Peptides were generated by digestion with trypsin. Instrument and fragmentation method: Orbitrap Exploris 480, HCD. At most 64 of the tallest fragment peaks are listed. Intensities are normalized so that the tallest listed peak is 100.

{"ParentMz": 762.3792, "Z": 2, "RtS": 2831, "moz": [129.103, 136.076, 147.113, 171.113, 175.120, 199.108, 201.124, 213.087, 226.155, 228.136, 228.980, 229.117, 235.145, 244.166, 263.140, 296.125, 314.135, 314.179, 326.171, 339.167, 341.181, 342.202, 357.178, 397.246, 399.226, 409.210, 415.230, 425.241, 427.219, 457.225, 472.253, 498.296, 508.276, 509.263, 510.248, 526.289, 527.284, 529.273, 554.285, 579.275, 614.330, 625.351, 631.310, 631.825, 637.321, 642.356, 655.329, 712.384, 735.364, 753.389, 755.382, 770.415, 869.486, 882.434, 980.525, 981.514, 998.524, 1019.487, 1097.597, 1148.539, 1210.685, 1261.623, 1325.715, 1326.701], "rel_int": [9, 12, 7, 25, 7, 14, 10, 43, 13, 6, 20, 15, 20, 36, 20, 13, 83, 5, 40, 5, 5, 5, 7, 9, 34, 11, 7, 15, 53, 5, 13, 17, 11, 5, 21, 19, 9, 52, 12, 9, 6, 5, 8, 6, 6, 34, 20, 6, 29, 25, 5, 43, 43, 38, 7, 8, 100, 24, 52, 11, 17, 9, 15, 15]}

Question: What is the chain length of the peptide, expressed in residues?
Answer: The peptide is 13 residues long.

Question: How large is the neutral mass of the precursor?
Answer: 1522.744 Da, found by subtracting 1.00728 from the m/z and multiplying the difference by 2.

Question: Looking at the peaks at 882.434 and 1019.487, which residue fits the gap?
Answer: The gap amounts to 137.053; the matching residue is histidine (H) at residue mass 137.059.

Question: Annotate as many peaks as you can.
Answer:
ion	m/z
Y immonium	136.076
y1	175.120
a2	235.145
b2	263.140
y9(2+)	510.248
y5	579.275
y11(2+)	631.310
y7	735.364
y8	882.434
y9	1019.487
y10	1148.539
y11	1261.623

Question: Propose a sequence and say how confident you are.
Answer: YVLEHFGVSESTR
Confidence: near certain
Close rivals: nothing close

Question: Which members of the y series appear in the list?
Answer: y1, y5, y7, y8, y9, y10 and y11.

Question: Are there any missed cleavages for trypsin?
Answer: Zero missed sites.

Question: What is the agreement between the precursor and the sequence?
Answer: Using the theoretical m/z of 762.3781, one obtains an error of +1.5 ppm.

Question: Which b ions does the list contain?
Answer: b2.